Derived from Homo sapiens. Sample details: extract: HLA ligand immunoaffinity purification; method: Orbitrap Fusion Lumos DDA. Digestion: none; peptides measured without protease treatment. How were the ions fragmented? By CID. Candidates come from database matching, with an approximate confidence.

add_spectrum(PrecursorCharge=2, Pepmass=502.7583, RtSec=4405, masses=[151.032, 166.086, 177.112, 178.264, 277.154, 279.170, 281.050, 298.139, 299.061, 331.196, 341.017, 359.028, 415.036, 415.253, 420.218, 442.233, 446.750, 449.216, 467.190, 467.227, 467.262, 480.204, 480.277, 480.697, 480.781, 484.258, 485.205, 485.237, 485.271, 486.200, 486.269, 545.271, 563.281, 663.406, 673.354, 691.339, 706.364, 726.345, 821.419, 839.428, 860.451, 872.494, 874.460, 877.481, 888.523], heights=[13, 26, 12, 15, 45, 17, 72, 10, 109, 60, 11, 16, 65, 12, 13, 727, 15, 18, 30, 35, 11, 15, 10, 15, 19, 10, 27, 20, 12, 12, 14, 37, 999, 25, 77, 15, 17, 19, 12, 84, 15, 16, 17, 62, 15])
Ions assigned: 166.09 -> y1, 279.17 -> y2, 442.23 -> y3, 563.28 -> b6, 726.35 -> b7, 839.43 -> b8, 545.27 -> b6-H2O, 821.42 -> b8-H2O, 277.15 -> internal YL
Top candidate: VYSGGVYLF 90%
Mods: none; Matched intensity: 68%; Cleavages seen: 3 of 8; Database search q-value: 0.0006; Protein: Transmembrane protein 161A (TMEM161A, Q9NX61); Protein positions: 111-119; Taxon: Homo sapiens